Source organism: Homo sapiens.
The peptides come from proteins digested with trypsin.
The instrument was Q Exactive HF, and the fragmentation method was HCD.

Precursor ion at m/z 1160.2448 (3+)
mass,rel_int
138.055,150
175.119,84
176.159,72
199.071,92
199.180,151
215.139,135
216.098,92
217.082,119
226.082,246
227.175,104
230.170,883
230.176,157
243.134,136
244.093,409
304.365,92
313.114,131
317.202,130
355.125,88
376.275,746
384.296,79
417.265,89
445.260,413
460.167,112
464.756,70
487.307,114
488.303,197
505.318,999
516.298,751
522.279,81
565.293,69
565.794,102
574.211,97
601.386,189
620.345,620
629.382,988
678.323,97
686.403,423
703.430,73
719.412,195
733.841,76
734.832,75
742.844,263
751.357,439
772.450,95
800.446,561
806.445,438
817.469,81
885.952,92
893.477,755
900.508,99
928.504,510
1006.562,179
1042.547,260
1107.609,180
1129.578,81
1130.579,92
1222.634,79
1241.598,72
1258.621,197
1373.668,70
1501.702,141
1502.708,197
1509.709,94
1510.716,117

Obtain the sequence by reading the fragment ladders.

The precursor at m/z 1160.2448, charge 3+, has a neutral mass of 3477.713 Da.

y-ion ladder, read starting at the C-terminus, from H2O plus a proton (19.018):
y1 376.275: +357.257 = K(+229.16)
y2 505.318: +129.043 = E
y3 620.345: +115.027 = D
y4 719.412: +99.067 = V
y5 806.445: +87.033 = S
y6 893.477: +87.032 = S
y7 1006.562: +113.085 = L/I
y8 1107.609: +101.047 = T
y9 1222.634: +115.025 = D
y? 1509.709: +287.075 = residues left unassigned
The gap from the last y ion to the whole peptide (MH+) is 1969.01, which corresponds to residues left unassigned

b ladder (N-terminus first), start = proton (1.007):
b1 317.202: +316.195 = S with the terminal +229.16
b2 445.260: +128.058 = Q
b3 516.298: +71.038 = A
b4 629.382: +113.084 = L/I
b5 686.403: +57.021 = G
b6 800.446: +114.043 = N
b7 928.504: +128.058 = Q
b8 1042.547: +114.043 = N
b9 1129.578: +87.031 = S
b10 1258.621: +129.043 = E
b12 1501.702: +243.081 = perhaps D + Q, or E + N, or G + W (order unknown)

From b 1501.702, y 1509.709 and the neutral mass: 468.32 = residues left unassigned

That gives (+229.16)-SQALGNQNSE[243.081][468.32][287.075]DTLSSVDEK(+229.16); these steps do not settle the rest. Leu and Ile weigh the same, so both are written L.

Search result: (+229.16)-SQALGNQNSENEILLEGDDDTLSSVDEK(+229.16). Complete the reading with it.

NE accounts for the 243.081 gap (calc. 243.086).
ILLE accounts for the 468.32 gap (calc. 468.295).
GDD accounts for the 287.075 gap (calc. 287.075).
The peptide's calculated mass is 3477.700 Da.

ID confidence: confident, 99%
Peak identities:
  505.32 y2
  629.38 b4
  230.17 cleaved tag
  893.48 y6
  516.30 b3
  376.28 y1
  620.35 y3
  800.45 b6
  928.50 b7
  806.45 y5
  686.40 b5
  445.26 b2
  244.09 internal-EN
  1042.55 b8
  226.08 internal-EN-H2O
  1258.62 b10
  1502.71 b12 iso1
  488.30 a3
  719.41 y4
  601.39 a4
  1107.61 y8
  1006.56 y7
  199.18 internal-IL-CO
  1501.70 b12
  243.13 internal-EI
  215.14 internal-TL
  317.20 b1
  217.08 internal-SE
  1510.72 y12 iso1
  487.31 y2-H2O
  460.17 internal-SENE
  227.18 internal-IL
  900.51 a7
  772.45 a6
  1509.71 y12
  1130.58 b9 iso1
  199.07 internal-SE-H2O
  216.10 internal-EN-CO
  417.27 a2
  1129.58 b9
  1222.63 y9
  1241.60 b10-NH3